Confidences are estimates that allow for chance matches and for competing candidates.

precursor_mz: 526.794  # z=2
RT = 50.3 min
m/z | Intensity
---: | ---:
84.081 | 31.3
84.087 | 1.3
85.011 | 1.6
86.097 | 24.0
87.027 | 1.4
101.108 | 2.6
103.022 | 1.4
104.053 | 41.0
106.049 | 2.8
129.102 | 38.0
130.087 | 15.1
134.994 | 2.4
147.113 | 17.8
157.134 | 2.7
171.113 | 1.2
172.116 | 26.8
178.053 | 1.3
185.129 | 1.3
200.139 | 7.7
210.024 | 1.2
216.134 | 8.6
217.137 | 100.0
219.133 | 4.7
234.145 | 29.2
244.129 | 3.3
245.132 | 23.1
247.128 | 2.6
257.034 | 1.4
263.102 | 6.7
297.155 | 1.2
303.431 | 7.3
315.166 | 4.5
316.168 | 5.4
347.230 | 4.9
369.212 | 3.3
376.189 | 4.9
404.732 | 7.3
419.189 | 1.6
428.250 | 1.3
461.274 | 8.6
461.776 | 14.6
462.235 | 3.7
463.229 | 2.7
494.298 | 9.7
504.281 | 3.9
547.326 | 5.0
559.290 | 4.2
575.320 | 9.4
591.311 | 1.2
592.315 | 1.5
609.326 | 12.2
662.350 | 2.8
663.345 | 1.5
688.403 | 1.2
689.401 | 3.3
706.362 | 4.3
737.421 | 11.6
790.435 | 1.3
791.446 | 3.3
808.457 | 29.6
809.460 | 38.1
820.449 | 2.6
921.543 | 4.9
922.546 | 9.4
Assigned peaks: immonium K-NH3 = 84.081; immonium L/I = 86.097; immonium K = 101.108; immonium M = 104.053; y1-H2O = 129.102; y1-NH3 = 130.087; y1 = 147.113; int LA-CO = 157.134; int LA = 185.129; int AK = 200.139; y2-H2O = 216.134; a2 = 217.137; y2 = 234.145; int KD = 244.129; b2 = 245.132; int DF = 263.102; int AKD = 315.166; b3 = 316.168; y3 = 347.230; y6²⁺ = 369.212; int DFI = 376.189; y7²⁺ = 404.732; int LAKD = 428.250; y8²⁺ = 461.274; int AKDF = 462.235; y4 = 494.298; int KDFI = 504.281; b5 = 559.290; y5-H2O = 591.311; y5 = 609.326; b6 = 706.362; y6 = 737.421; y7 = 808.457; y8 = 921.543
Sequence: MLAKDFISK
Match confidence: 0.99
PTMs: none
Monoisotopic mass: 1051.5736 Da
Share of listed intensity explained: 75%
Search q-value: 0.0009
Organism: Drosophila virilis
Observed mass: 1051.573 Da
Order not shown by the fragments: none

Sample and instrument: The analysed material came from Drosophila virilis. The study asks how the dosage compensation complex selects X-chromosome binding sites in Drosophila virilis compared with D. melanogaster. FLAG-tagged virilis MSL2 was affinity-purified and its interacting proteins identified by label-free mass spectrometry against FLAG-only control pull-downs, with 4 biological replicates each. Sample details: treatment: FLAG-only control pull-down; extract: anti-FLAG affinity purification, on-bead tryptic digest. Digestion enzyme: trypsin. Instrument: Q Exactive HF (fragmentation by HCD).